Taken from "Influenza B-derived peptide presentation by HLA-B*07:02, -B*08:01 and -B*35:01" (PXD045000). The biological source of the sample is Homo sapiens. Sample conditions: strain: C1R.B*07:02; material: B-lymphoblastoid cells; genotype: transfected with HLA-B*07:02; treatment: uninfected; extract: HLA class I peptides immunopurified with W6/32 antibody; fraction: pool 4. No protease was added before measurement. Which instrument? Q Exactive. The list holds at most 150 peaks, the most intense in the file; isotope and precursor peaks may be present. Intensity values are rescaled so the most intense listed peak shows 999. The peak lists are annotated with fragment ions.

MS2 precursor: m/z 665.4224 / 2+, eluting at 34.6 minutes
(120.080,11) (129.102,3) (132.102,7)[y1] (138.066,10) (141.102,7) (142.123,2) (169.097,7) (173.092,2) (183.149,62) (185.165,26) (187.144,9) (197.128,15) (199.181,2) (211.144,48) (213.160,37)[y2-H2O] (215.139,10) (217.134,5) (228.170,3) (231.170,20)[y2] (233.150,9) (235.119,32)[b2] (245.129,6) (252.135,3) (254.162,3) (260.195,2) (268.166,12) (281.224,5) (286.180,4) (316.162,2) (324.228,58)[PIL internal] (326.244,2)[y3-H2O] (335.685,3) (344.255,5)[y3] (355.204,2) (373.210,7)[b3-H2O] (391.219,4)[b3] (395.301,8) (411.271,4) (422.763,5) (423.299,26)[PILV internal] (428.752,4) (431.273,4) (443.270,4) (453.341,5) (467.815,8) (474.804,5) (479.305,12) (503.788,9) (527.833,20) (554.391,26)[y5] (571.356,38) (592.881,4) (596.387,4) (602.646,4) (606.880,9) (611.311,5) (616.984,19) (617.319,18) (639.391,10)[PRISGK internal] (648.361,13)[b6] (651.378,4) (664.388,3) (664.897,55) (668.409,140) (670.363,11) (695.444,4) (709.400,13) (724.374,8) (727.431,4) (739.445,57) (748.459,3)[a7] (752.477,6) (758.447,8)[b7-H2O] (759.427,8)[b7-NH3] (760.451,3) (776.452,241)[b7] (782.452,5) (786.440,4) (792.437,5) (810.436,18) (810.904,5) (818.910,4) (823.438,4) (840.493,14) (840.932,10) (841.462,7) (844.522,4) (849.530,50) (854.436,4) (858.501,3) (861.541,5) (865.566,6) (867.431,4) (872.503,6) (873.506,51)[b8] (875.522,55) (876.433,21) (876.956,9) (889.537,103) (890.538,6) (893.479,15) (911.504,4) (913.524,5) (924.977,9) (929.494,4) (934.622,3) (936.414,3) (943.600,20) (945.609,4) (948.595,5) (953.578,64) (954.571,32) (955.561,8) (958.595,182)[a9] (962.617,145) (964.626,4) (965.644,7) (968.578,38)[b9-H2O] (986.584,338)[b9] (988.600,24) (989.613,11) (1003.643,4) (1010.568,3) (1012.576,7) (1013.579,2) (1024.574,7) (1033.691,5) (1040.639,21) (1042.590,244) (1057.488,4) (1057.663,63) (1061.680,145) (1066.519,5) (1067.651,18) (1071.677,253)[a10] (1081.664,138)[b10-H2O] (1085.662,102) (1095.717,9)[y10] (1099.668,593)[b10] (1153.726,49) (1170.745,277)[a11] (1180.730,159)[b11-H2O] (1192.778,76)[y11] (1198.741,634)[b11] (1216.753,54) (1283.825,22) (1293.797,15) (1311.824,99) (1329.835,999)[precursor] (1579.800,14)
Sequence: HPRISGKPILVL (prob. 0.99)
Formula: C62H108N18O14
Share of listed intensity explained: 64%
Backbone bonds with an ion: 9 of 11
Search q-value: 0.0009
From protein: ADP-ribosylation factor-like protein 13B (ARL13B, Q3SXY8)
Order not fixed by the main ion series: I4-G6